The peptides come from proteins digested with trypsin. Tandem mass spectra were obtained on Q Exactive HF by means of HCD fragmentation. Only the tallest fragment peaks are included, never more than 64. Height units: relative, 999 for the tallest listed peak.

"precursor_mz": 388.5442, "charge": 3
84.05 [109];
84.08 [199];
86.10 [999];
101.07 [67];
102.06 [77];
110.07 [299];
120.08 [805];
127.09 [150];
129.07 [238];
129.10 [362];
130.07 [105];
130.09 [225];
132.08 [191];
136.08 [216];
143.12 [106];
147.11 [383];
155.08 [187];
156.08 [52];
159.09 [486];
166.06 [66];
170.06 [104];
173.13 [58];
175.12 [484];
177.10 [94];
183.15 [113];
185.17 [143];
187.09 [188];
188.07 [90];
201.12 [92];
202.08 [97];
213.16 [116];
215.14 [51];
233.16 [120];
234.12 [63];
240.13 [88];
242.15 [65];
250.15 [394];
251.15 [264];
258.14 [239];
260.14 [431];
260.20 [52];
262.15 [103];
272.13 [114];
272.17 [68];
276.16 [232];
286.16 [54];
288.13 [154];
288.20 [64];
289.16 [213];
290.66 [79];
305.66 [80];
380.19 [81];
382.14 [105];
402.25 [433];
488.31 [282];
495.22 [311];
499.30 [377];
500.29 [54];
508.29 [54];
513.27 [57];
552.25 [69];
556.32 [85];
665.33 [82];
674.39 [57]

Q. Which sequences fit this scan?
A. LHEDLGPLNR
Match probability: 0.99

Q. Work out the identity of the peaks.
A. immonium L/I 86.10; y1 175.12; y3 402.25; y4++ 250.15; y4 499.30; b4 495.22; immonium H 110.07; b2 251.15; y2 289.16; y2-NH3 272.13; immonium E-H2O 84.05; HED internal 382.14; y7+++ 262.15; y5 556.32; b6 665.33; b3 380.19; immonium E 102.06